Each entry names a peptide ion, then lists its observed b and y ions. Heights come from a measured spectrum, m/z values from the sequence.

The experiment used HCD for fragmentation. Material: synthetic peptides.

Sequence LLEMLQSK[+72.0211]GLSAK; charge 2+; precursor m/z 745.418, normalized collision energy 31
<pre>
[147.113 84] <y1>
[218.150 43] <y2>
[227.175 100] <b2>
[305.182 62] <y3>
[356.218 60] <b3>
[418.266 5] <y4>
[475.287 32] <y5>
[487.258 29] <b4>
[600.343 15] <b5>
[672.366 14] <b12^2>
[675.404 19] <y6>
[762.436 87] <y7>
[890.494 47] <y8>
[1003.578 50] <y9>
[1015.549 3] <b8>
[1072.571 1] <b9>
[1134.619 31] <y10>
[1185.655 5] <b10>
[1263.661 48] <y11>
[1272.687 4] <b11>
[1343.724 3] <b12>
[1376.745 3] <y12>
</pre>

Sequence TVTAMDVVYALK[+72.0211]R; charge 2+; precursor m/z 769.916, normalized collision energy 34
<pre>
[175.119 22] <y1>
[201.123 56] <b2>
[302.171 23] <b3>
[373.208 10] <b4>
[375.235 14] <y2>
[488.319 16] <y3>
[504.249 2] <b5>
[559.356 33] <y4>
[619.276 7] <b6>
[718.344 3] <b7>
[722.420 89] <y5>
[817.412 1] <b8>
[821.488 100] <y6>
[920.556 63] <y7>
[1035.583 100] <y8>
[1166.624 78] <y9>
[1237.661 47] <y10>
[1338.709 85] <y11>
</pre>

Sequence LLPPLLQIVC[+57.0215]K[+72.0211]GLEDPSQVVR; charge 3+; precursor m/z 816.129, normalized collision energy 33
<pre>
[175.119 16] <y1>
[227.175 7] <b2>
[274.187 7] <y2>
[324.228 2] <b3>
[343.203 9] <y6^2>
[373.256 5] <y3>
[400.717 1] <y7^2>
[421.281 8] <b4>
[501.314 3] <y4>
[534.365 3] <b5>
[588.346 5] <y5>
[647.449 3] <b6>
[650.349 2] <y11^2>
[685.399 100] <y6>
[775.508 6] <b7>
[800.426 25] <y7>
[888.592 5] <b8>
[929.469 29] <y8>
[987.660 5] <b9>
[1042.553 9] <y9>
[1099.574 26] <y10>
[1299.690 6] <y11>
</pre>

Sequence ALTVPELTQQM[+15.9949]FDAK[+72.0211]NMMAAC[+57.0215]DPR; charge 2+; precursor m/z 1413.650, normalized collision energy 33
<pre>
[175.119 15] <y1>
[185.128 9] <b2>
[272.172 100] <y2>
[286.176 16] <b3>
</pre>

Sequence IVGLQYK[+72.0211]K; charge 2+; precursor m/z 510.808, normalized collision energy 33
<pre>
[147.113 22] <y1>
[213.160 26] <b2>
[270.181 16] <b3>
[347.229 27] <y2>
[454.266 3] <y7^2>
[510.292 22] <y3>
[638.351 9] <y4>
[674.387 6] <b6>
[751.435 10] <y5>
[808.456 100] <y6>
[907.525 23] <y7>
</pre>

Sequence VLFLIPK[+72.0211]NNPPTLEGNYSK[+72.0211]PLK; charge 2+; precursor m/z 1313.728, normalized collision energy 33
<pre>
[147.113 6] <y1>
[213.160 44] <b2>
[260.197 4] <y2>
[357.250 28] <y3>
[360.228 100] <b3>
[473.312 44] <b4>
[557.366 5] <y4>
[586.396 6] <b5>
[644.398 7] <y5>
[758.406 10] <y13^2>
[807.461 5] <y6>
[921.504 6] <y7>
[978.525 14] <y8>
[1021.034 14] <y17^2>
[1107.568 12] <y9>
[1220.652 4] <y10>
[1321.700 3] <y11>
[1418.753 16] <y12>
[1515.805 73] <y13>
[1629.848 10] <y14>
[1743.891 6] <y15>
</pre>

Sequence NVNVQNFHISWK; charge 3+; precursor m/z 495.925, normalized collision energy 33
<pre>
[147.113 69] <y1>
[214.119 100] <b2>
[328.162 13] <b3>
[333.192 41] <y2>
[335.687 11] <y5^2>
[409.221 9] <y6^2>
[420.224 90] <y3>
[427.230 2] <b4>
[466.243 11] <y7^2>
[530.272 12] <y8^2>
[533.308 59] <y4>
[555.289 1] <b5>
[577.291 1] <b10^2>
[579.806 22] <y9^2>
[636.828 11] <y10^2>
[670.367 55] <y5>
[817.436 40] <y6>
[931.478 69] <y7>
[1059.537 58] <y8>
[1158.605 3] <y9>
</pre>

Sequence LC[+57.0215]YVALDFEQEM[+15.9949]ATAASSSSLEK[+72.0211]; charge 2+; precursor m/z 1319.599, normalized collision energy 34
<pre>
[348.177 33] <y2>
[722.357 39] <y6>
[809.389 100] <y7>
[880.426 45] <y8>
[951.463 45] <y9>
[1052.511 51] <y10>
</pre>

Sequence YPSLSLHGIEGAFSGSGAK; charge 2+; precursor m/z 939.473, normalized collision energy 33
<pre>
[147.113 36] <y1>
[218.150 15] <y2>
[261.123 21] <b2>
[275.171 28] <y3>
[348.155 26] <b3>
[362.203 21] <y4>
[419.225 32] <y5>
[461.239 10] <b4>
[506.257 40] <y6>
[512.259 5] <y11^2>
[548.271 10] <b5>
[549.285 4] <b10^2>
[577.796 3] <b11^2>
[609.299 20] <y13^2>
[653.325 19] <y7>
[661.356 8] <b6>
[709.357 6] <y15^2>
[724.362 9] <y8>
[765.899 4] <y16^2>
[781.384 37] <y9>
[798.414 16] <b7>
[809.415 9] <y17^2>
[855.436 11] <b8>
[857.942 20] <y18^2>
[910.427 34] <y10>
[968.520 10] <b9>
[1023.511 19] <y11>
[1080.532 100] <y12>
[1097.563 9] <b10>
[1217.591 76] <y13>
[1225.621 12] <b12>
[1330.675 18] <y14>
[1372.690 8] <b13>
[1417.707 20] <y15>
[1530.791 5] <y16>
[1617.823 12] <y17>
</pre>

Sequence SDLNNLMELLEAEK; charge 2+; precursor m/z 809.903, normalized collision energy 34
<pre>
[147.113 28] <y1>
[203.066 32] <b2>
[276.155 17] <y2>
[316.150 17] <b3>
[347.193 49] <y3>
[430.193 12] <b4>
[476.235 38] <y4>
[544.236 13] <b5>
[589.319 36] <y5>
[657.320 10] <b6>
[702.403 31] <y6>
[788.361 4] <b7>
[831.446 48] <y7>
[962.486 100] <y8>
[1075.570 29] <y9>
[1189.613 25] <y10>
[1303.656 16] <y11>
</pre>

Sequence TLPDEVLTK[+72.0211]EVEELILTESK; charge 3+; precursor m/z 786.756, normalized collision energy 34
<pre>
[147.113 22] <y1>
[215.139 52] <b2>
[234.145 63] <y2>
[363.187 31] <y3>
[464.235 96] <y4>
[577.319 100] <y5>
[655.330 42] <b6>
[690.403 82] <y6>
[768.414 8] <b7>
[803.487 40] <y7>
[869.461 5] <b8>
[932.530 56] <y8>
[1061.573 80] <y9>
[1160.641 39] <y10>
[1198.620 10] <b10>
[1289.683 26] <y11>
[1297.689 5] <b11>
[1489.800 8] <y12>
[1590.847 10] <y13>
</pre>

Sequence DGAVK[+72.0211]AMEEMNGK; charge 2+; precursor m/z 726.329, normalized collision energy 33
<pre>
[147.113 12] <y1>
[173.056 41] <b2>
[204.134 10] <y2>
[244.093 100] <b3>
[318.177 25] <y3>
[343.161 14] <b4>
[449.218 22] <y4>
[543.277 8] <b5>
[555.252 5] <y9^2>
[578.260 17] <y5>
[614.314 5] <b6>
[707.303 22] <y6>
[838.343 46] <y7>
[909.380 87] <y8>
[1109.497 58] <y9>
[1208.565 12] <y10>
</pre>

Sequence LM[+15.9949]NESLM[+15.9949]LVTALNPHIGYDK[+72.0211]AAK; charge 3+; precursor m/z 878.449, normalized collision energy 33
<pre>
[145.097 1] <y3^2>
[147.113 15] <y1>
[218.150 10] <y2>
[261.127 49] <b2>
[289.187 7] <y3>
[375.170 16] <b3>
[489.303 17] <y4>
[504.212 12] <b4>
[537.783 14] <y9^2>
[586.309 26] <y10^2>
[591.244 8] <b5>
[604.330 5] <y5>
[643.330 5] <y11^2>
[699.872 6] <y12^2>
[704.328 5] <b6>
[735.391 6] <y13^2>
[767.393 6] <y6>
[785.915 18] <y14^2>
[824.415 54] <y7>
[835.449 12] <y15^2>
[851.364 5] <b7>
[891.991 9] <y16^2>
[937.499 33] <y8>
[964.448 3] <b8>
[965.509 7] <y17^2>
[1022.051 4] <y18^2>
[1063.516 2] <b9>
[1065.567 4] <y19^2>
[1074.558 24] <y9>
[1130.088 1] <y20^2>
[1171.611 100] <y10>
[1187.110 5] <y21^2>
[1285.654 27] <y11>
[1398.738 20] <y12>
[1469.775 14] <y13>
[1570.822 30] <y14>
[1669.891 9] <y15>
[1782.975 5] <y16>
</pre>

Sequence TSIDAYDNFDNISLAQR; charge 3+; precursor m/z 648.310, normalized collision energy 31
<pre>
[175.119 24] <y1>
[189.087 12] <b2>
[287.669 1] <y5^2>
[302.171 1] <b3>
[303.178 7] <y2>
[344.211 9] <y6^2>
[374.215 23] <y3>
[417.198 6] <b4>
[487.299 19] <y4>
[488.235 3] <b5>
[532.280 1] <y9^2>
[574.331 100] <y5>
[651.298 3] <b6>
[687.415 9] <y6>
[766.325 3] <b7>
[801.458 19] <y7>
[880.368 4] <b8>
[916.485 16] <y8>
[1027.437 3] <b9>
[1063.553 1] <y9>
[1142.464 5] <b10>
[1177.596 1] <y10>
[1256.507 1] <b11>
[1292.623 1] <y11>
[1369.591 1] <b12>
[1455.686 1] <y12>
</pre>